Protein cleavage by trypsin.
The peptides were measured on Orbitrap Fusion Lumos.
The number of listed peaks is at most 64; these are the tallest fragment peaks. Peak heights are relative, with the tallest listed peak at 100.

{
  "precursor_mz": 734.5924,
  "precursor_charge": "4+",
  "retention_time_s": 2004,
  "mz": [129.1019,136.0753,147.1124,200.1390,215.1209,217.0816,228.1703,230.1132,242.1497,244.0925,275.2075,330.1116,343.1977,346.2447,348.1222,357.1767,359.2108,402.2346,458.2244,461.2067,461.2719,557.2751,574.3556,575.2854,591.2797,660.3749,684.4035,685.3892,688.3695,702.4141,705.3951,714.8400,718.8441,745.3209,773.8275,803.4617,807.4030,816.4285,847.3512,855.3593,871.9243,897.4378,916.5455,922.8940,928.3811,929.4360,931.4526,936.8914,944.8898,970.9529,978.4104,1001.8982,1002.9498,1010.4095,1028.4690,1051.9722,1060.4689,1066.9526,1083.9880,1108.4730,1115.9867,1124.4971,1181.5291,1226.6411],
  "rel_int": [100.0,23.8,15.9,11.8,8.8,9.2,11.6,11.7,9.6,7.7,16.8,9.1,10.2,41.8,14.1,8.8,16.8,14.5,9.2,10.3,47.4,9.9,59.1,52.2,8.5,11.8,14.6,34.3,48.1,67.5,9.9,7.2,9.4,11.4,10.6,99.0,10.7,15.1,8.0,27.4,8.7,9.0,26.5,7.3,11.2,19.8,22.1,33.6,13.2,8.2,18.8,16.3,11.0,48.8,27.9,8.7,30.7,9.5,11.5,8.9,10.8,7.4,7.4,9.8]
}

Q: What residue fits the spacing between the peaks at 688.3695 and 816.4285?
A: It works out to 128.0590, which fits glutamine (Q) (residue mass 128.0586).

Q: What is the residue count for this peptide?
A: 24 residues in total.

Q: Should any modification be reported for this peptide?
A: Yes, the peptide carries oxidation on M9 and oxidation on M16.

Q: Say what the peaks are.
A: y1-H2O = 129.1019, immonium Y = 136.0753, y1 = 147.1124, internal AK = 200.1390, internal SE = 217.0816, b2 = 228.1703, internal TQ = 230.1132, internal LQ = 242.1497, internal QD = 244.0925, y2 = 275.2075, internal MSE-H2O = 330.1116, y6-NH3++ = 343.1977, y3 = 346.2447, internal MSE = 348.1222, internal LQD = 357.1767, b3 = 359.2108, y7++ = 402.2346, internal SELQ = 458.2244, internal MSEL = 461.2067, y4 = 461.2719, b5-H2O = 557.2751, y5 = 574.3556, b5 = 575.2854, a6 = 660.3749, y6-H2O = 684.4035, y6-NH3 = 685.3892, b6 = 688.3695, y6 = 702.4141, b18+++ = 745.3209, b13++ = 773.8275, y7 = 803.4617, y13++ = 807.4030, b7 = 816.4285, b14++ = 855.3593, y14++ = 871.9243, y15-CH4SO++ = 897.4378, y8 = 916.5455, b15-NH3++ = 928.3811, y15++ = 929.4360, b8 = 931.4526, b15++ = 936.8914, y16-CH4SO++ = 970.9529, b16-NH3++ = 1001.8982, y16++ = 1002.9498, b16++ = 1010.4095, y17-CH4SO++ = 1028.4690, y17++ = 1060.4689, b17++ = 1066.9526, b18-H2O++ = 1108.4730, y18-NH3++ = 1115.9867, y18++ = 1124.4971, y10 = 1226.6411

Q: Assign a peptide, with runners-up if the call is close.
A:
#1 KVMSELQDM[Oxidation]DESHYYM[Oxidation]ITQLDAKK, probability 0.99